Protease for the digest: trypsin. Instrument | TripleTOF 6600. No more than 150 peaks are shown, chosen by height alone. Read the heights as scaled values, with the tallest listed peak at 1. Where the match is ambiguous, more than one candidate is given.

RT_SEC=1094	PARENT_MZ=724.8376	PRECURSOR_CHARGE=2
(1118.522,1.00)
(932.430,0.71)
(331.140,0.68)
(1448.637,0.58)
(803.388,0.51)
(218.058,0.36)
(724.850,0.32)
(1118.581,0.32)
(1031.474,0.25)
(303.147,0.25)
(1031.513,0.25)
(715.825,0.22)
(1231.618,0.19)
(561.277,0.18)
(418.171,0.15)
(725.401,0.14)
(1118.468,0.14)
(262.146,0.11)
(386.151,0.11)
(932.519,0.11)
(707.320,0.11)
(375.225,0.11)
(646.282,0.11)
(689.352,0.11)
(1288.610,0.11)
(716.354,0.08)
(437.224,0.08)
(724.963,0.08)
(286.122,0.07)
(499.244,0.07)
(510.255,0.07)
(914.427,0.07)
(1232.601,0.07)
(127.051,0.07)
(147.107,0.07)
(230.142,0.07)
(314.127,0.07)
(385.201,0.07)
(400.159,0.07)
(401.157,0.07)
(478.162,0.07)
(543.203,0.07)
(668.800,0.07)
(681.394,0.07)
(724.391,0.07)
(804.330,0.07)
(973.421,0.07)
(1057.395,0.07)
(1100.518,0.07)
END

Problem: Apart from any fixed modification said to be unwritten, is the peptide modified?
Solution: Yes (carbamidomethylation on C1).

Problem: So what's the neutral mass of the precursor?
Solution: The neutral mass is 1447.661 Da, from (m/z − 1.00728) × 2.

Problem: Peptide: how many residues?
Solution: Residues: 13.

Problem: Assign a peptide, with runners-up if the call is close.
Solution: {"C[+57.0215]GISVENQGEIDK": 0.99}

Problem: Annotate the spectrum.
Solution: 147.107 -> y1; 262.146 -> y2; 375.225 -> y3; 561.277 -> y5; 689.352 -> y6; 803.388 -> y7; 932.430 -> y8; 1031.513 -> y9; 1118.522 -> y10; 1231.618 -> y11; 1288.610 -> y12; 218.058 -> b2; 331.140 -> b3; 418.171 -> b4; 646.282 -> b6; 914.427 -> y8-H2O; 1100.518 -> y10-H2O; 400.159 -> b4-H2O; 499.244 -> b5-H2O; 1057.395 -> b10-NH3; 303.147 -> a3; 715.825 -> prec-H2O²⁺; 1232.601 -> y11+i

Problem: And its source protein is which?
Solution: Enolase (T265_10327, A0A074ZDQ2), residues 79 to 91.

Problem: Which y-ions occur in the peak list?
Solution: y1, y2, y3, y5, y6, y7, y8, y9, y10, y11 and y12.

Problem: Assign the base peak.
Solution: The signal at m/z 1118.522 is annotated y10: the last 10 residues (SVENQGEIDK), charge 1+.

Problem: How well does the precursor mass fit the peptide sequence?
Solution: The theoretical m/z is 724.8379, which gives an error of -0.5 ppm.